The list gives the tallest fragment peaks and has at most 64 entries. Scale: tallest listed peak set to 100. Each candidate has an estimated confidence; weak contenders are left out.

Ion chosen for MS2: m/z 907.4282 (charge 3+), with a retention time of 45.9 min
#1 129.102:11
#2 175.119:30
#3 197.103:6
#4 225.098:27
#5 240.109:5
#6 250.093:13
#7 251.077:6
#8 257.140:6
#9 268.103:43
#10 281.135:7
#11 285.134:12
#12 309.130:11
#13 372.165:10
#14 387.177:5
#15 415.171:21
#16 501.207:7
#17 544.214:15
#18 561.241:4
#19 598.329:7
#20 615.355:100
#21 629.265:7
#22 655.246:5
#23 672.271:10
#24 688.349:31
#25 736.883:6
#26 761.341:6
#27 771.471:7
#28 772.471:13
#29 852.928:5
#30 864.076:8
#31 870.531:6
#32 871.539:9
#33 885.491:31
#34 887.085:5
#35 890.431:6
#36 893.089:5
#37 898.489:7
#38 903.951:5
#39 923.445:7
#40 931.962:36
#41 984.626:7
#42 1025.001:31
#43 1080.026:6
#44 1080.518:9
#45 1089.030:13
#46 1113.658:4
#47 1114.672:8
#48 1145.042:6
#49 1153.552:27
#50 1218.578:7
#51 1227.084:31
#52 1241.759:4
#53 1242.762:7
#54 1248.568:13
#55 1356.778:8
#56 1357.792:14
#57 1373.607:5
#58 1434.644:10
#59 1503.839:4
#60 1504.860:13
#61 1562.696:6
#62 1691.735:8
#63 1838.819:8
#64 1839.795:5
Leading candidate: [Carbamyl]-SHFEQWGTLTDC[Carbamidomethyl]VVMRDPNTKR
Match confidence: probable
Mods: carbamylation on the N-terminus and carbamidomethylation on C12 | Chemical formula: C115H178N36O37S2 | Calculated mass: 2719.2595 Da | Precursor mass error: +1.2 ppm
Ions assigned: 175.119 [y1 +R], 615.355 [y5], 688.349 [y11^2], 852.928 [y14^2 +LTD], 931.962 [y16^2 +GT], 1025.001 [y17^2 +W], 1089.030 [y18^2 +Q], 1153.552 [y19^2 +E], 1227.084 [y20^2 +F], 864.076 [y21^3 +H], 268.103 [b2 +[Carbamyl]-SH], 415.171 [b3 +F], 544.214 [b4 +E], 672.271 [b5 +Q], 598.329 [y5-NH3], 923.445 [y16-NH3^2], 1080.026 [y18-H2O^2], 1080.518 [y18-NH3^2], 1145.042 [y19-NH3^2], 1218.578 [y20-NH3^2], 250.093 [b2-H2O], 655.246 [b5-NH3], 240.109 [a2], 387.177 [a3], 257.140 [internal-HF-CO], 285.134 [internal-HF], 372.165 [internal-QWG], 501.207 [internal-EQWG]

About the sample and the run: Organism(s): Homo sapiens. Sample conditions: clinical group: histologically normal; time: fetal; material: testis; extract: basic reversed-phase peptide fractionation; method: basic reversed-phase fractionation, LTQ Orbitrap Elite; fraction: 26. Proteins were cut into peptides with trypsin. Acquired with HCD fragmentation.